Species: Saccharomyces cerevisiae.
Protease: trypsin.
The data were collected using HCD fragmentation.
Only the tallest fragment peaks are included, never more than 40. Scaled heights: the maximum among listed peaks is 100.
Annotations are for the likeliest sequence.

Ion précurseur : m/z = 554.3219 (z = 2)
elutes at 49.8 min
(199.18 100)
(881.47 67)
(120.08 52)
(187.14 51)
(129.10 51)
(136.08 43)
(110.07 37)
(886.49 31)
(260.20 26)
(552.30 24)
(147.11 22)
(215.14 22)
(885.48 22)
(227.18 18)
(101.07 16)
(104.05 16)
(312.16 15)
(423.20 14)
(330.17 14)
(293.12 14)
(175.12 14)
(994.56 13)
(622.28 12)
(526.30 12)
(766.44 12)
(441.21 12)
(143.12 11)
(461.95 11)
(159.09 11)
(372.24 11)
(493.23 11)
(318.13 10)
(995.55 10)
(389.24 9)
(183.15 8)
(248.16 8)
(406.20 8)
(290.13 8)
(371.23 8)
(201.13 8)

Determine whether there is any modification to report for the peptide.
None to report.

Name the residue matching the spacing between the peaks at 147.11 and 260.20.
The interval measures 113.09 and matches leucine or isoleucine (L/I), residue mass 113.08.

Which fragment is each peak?
129.10 -> y1-H2O; 136.08 -> immonium Y; 147.11 -> y1; 199.18 -> a2; 227.18 -> b2; 260.20 -> y2; 312.16 -> internal-IDT-H2O; 330.17 -> internal-IDT; 371.23 -> y3-H2O; 389.24 -> y3; 406.20 -> internal-IYE; 493.23 -> internal-DTIY; 552.30 -> y4; 766.44 -> y6; 881.47 -> y7; 994.56 -> y8

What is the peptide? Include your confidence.
1. IIDTIYELK	firm

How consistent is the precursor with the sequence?
Referenced to the computed m/z of 554.3184, the error is +6.2 ppm.

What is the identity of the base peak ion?
Ion a2 is the peak at m/z 199.18: the first 2 residues (II), charge 1+, minus CO.

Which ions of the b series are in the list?
b2.

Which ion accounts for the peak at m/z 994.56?
The ion observed at m/z 994.56 is y8. It represents the last 8 residues (IDTIYELK), charge 1+.